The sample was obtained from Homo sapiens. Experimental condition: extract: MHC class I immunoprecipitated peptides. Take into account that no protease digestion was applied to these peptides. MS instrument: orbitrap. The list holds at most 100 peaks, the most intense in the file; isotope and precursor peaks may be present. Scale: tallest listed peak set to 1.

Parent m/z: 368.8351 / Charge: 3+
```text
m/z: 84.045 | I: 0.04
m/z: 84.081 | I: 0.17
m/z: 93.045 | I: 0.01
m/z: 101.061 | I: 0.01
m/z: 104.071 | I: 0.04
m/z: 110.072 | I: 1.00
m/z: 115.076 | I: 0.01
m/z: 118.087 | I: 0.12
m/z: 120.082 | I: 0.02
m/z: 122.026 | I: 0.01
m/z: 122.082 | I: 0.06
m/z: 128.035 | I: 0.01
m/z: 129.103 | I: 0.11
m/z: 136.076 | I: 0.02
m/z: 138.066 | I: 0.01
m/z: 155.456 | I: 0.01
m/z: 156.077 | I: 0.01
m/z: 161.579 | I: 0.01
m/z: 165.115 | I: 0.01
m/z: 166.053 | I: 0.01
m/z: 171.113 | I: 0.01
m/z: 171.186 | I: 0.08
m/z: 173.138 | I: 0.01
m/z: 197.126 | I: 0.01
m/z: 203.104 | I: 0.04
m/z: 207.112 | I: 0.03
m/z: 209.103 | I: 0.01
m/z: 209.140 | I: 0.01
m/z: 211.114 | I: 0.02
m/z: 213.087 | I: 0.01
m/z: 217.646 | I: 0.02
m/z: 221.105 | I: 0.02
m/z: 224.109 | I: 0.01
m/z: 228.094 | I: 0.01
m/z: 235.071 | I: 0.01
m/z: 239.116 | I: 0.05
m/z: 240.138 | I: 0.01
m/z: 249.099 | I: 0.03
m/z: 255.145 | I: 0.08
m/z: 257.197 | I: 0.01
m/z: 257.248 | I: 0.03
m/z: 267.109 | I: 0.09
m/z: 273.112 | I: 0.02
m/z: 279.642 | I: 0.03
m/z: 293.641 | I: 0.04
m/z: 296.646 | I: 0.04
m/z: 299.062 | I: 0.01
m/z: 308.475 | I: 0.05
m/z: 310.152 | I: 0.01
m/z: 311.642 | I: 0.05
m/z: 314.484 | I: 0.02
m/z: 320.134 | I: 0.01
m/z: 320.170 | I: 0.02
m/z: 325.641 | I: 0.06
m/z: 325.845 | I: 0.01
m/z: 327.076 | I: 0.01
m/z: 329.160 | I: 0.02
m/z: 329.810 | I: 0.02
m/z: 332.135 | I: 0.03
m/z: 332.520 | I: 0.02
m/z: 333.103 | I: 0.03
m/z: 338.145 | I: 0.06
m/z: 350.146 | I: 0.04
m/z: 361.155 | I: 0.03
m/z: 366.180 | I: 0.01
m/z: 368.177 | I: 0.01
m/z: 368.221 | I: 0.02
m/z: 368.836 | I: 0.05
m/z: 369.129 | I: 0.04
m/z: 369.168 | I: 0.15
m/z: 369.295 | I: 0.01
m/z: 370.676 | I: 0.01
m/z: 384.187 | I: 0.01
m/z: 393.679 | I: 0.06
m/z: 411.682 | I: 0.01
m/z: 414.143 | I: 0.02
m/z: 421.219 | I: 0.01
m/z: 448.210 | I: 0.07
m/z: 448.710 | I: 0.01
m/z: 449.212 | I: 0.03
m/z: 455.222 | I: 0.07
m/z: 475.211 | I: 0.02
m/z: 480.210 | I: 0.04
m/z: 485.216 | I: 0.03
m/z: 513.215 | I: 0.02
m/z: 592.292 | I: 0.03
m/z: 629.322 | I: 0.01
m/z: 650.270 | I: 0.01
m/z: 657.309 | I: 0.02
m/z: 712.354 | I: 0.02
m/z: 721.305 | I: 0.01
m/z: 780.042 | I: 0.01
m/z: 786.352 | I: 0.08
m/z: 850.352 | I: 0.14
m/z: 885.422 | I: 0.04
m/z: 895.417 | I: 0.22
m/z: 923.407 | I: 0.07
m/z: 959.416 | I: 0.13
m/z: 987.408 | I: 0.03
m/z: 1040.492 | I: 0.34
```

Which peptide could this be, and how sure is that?
HEM(+15.99)VHAEHV [99%]

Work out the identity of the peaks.
* 84.05 = imm(E-H2O)
* 110.07 = imm(H)
* 118.09 = y1
* 209.10 = internal HA
* 239.12 = a2
* 249.10 = b2-H2O
* 255.15 = y2
* 267.11 = b2
* 296.65 = y5²⁺
* 320.13 = internal HAE-H2O
* 325.64 = b5²⁺
* 338.15 = internal HAE
* 350.15 = b3-CH4SO
* 361.16 = b6²⁺
* 366.18 = y3-H2O
* 368.84 = precursor³⁺
* 384.19 = y3
* 414.14 = b3
* 449.21 = b4-CH4SO
* 455.22 = y4
* 475.21 = y8-H2O²⁺
* 485.22 = a4
* 513.22 = b4
* 592.29 = y5
* 650.27 = b5
* 657.31 = b6-CH4SO
* 721.31 = b6
* 786.35 = b7-CH4SO
* 850.35 = b7
* 923.41 = b8-CH4SO
* 959.42 = a8
* 987.41 = b8

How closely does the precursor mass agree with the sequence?
With a calculated m/z of 368.8346, the error comes to +1.5 ppm.

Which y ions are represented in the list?
y1, y2, y3, y4 and y5.